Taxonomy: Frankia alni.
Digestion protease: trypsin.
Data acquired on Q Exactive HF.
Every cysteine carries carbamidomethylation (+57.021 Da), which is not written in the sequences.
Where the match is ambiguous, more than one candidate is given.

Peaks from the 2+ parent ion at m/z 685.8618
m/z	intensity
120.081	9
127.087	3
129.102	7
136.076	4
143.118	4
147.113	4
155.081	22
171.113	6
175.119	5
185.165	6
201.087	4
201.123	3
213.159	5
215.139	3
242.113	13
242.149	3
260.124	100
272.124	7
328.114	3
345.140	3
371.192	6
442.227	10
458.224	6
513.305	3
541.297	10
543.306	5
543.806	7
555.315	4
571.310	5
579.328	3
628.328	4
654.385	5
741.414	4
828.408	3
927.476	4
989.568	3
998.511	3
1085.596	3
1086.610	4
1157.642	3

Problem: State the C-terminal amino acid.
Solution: S, serine.

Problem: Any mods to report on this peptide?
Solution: No, none.

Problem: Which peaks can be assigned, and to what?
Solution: 260.124 is y3 | 171.113 is b2 | 242.149 is b3 | 371.192 is b4 | 442.227 is b5 | 541.297 is b6 | 654.385 is b7 | 741.414 is b8 | 927.476 is b10 | 998.511 is b11 | 242.113 is y3-H2O | 143.118 is a2 | 513.305 is a6 | 127.087 is PG-CO internal | 155.081 is PG internal | 185.165 is VL-CO internal | 201.087 is AE internal | 201.123 is LS internal | 213.159 is VL internal | 272.124 is AEA internal | 345.140 is SGEA internal

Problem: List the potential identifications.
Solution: AVAEAVLSGEALPGS (99%)

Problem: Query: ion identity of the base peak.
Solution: m/z 260.124 is y3: the last 3 residues (PGS), charge 1+.

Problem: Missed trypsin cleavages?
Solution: It has none.